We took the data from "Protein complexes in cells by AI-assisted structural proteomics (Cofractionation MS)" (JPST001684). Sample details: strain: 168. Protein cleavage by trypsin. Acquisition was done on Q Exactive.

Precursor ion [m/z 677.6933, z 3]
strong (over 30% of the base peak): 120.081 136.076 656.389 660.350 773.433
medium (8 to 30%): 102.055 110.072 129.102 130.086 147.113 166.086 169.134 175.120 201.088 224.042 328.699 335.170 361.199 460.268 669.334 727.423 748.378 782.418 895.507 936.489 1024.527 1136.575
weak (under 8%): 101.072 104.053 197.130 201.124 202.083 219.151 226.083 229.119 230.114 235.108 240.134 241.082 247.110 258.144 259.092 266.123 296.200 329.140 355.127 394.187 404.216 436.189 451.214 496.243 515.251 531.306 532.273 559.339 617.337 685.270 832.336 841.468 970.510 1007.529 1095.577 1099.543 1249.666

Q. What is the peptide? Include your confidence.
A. RNLFELYAELIHQQEK
P(correct): 0.99

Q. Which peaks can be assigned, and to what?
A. imm. Q 101.072, imm. E 102.055, imm. H 110.072, imm. F 120.081, y1-H2O 129.102, y1-NH3 130.086, imm. Y 136.076, y1 147.113, internal-AE 201.088, internal-YA 235.108, y2-H2O 258.144, y5++ 335.170, internal-HQQ 394.187, y3 404.216, y4-NH3 515.251, b4 531.306, y4 532.273, b5 660.350, y5 669.334, b6 773.433, y6 782.418, y7 895.507, b7 936.489, b8 1007.529, y9 1095.577, b9 1136.575, b10 1249.666

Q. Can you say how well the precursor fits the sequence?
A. theoretical_mz=677.6935; error=-0.2 ppm.

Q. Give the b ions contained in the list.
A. b4, b5, b6, b7, b8, b9 and b10.

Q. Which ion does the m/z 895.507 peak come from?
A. The m/z 895.507 peak is y7, meaning the last 7 residues (LIHQQEK), charge 1+.

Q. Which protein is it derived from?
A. Uncharacterized HTH-type transcriptional regulator YhjH (yhjH, Q796S4), residues 8 to 23.